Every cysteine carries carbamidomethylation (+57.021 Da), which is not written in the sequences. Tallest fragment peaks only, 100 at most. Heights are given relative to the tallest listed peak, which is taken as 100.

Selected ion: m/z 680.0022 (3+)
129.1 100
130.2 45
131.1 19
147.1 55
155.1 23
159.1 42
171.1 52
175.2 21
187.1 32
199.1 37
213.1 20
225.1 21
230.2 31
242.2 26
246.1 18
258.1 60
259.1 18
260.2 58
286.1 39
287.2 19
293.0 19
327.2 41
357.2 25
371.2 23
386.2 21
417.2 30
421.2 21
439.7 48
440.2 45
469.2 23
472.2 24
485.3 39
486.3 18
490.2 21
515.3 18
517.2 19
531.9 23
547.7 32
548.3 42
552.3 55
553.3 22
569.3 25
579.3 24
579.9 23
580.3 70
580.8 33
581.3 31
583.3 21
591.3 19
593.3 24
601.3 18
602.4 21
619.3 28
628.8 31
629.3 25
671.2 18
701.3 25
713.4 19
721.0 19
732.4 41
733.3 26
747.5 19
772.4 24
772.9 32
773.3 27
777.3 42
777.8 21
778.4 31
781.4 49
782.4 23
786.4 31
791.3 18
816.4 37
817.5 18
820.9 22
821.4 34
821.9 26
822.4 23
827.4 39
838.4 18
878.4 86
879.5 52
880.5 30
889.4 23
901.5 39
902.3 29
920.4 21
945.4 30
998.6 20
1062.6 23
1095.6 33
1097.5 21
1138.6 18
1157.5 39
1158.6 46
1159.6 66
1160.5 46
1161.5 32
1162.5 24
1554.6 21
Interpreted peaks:
y1 +K 147.1
y2 +I 260.2
y4 +YE 552.3
y6 +TK 781.4
y7 +P 878.4
y7++ 439.7
y10++ +SGD 569.3
y13++ +WDD 777.3
y15++ +WV 920.4
b3 +KAW 386.2
b4 +V 485.3
b6 +WD 786.4
b7 +D 901.5
b10++ +SGD 580.8
b11++ +P 629.3
y1-H2O 129.1
y2-H2O 242.2
y3-H2O 371.2
imm W 159.1
y4 isotope 553.3
y6 isotope 782.4
y7 isotope 879.5
b7 isotope 902.3
Top hit: KAWVWDDSGDPTKYEIK (99%)
Modified residues: none | Chemical formula: C94H136N22O29 | Monoisotopic mass: 2036.9844 Da | Protein's organism: Trichodesmium erythraeum | Precursor neutral mass: 2036.985 Da

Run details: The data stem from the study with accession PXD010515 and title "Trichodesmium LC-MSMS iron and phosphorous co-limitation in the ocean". Biological source: Trichodesmium erythraeum IMS101. Conditions of this sample: strain: IMS101. Proteolysis: trypsin. Instrument used: Orbitrap Fusion. Fragment masses are of low resolution, good to about 0.5 m/z.